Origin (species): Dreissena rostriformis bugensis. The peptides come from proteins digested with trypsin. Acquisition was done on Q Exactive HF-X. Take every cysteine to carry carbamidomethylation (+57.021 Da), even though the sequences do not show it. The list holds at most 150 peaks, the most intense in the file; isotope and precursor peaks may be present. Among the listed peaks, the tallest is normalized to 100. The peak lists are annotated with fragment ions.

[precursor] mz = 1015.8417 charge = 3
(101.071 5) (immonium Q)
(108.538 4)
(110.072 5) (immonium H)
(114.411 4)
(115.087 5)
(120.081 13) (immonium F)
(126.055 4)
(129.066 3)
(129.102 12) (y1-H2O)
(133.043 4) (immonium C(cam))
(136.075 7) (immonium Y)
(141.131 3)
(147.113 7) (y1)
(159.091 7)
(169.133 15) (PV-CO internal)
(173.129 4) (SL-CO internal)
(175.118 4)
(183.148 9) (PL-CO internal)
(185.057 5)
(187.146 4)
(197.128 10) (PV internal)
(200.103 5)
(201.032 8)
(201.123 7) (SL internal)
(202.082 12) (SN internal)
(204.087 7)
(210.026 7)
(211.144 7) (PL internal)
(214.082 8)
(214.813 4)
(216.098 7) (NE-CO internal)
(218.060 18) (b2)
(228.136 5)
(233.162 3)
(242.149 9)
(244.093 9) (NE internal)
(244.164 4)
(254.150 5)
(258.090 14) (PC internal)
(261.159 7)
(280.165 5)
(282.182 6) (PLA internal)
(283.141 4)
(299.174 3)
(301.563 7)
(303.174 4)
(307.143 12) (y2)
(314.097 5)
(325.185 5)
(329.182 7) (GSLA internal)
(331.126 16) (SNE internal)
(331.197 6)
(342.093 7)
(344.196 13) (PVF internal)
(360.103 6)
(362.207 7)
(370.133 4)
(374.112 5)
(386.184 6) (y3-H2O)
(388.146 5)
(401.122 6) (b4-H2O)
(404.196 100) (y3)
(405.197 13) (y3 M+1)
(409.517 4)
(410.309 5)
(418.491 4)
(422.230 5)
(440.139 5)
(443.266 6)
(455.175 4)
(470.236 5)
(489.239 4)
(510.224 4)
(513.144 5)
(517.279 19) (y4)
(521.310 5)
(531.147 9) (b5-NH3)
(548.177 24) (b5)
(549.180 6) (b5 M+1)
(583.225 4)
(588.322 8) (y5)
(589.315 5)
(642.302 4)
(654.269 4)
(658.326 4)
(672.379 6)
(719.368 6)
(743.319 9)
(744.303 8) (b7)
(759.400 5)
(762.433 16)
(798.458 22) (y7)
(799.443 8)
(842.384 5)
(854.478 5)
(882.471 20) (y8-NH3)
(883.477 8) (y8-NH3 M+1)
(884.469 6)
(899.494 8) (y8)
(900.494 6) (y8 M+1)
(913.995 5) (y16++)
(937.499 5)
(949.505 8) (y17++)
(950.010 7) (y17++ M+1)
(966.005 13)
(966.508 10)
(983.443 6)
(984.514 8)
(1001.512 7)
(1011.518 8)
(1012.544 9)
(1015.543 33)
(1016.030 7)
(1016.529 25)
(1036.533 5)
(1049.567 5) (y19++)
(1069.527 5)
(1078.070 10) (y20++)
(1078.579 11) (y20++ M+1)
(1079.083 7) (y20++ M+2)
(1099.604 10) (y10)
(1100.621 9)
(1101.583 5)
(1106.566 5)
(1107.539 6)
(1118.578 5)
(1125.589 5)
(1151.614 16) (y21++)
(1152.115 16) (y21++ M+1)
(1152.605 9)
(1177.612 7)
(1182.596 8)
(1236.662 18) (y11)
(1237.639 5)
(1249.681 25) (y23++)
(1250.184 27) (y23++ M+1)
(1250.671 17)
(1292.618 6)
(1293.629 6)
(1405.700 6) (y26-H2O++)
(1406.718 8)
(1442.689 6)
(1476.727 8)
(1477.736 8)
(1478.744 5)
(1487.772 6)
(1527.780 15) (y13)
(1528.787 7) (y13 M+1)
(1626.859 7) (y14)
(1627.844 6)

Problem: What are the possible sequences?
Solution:
- GCSNEPVFGSLASLVYQHSITPLALPCK (99%)

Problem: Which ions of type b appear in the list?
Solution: b2, b5 and b7.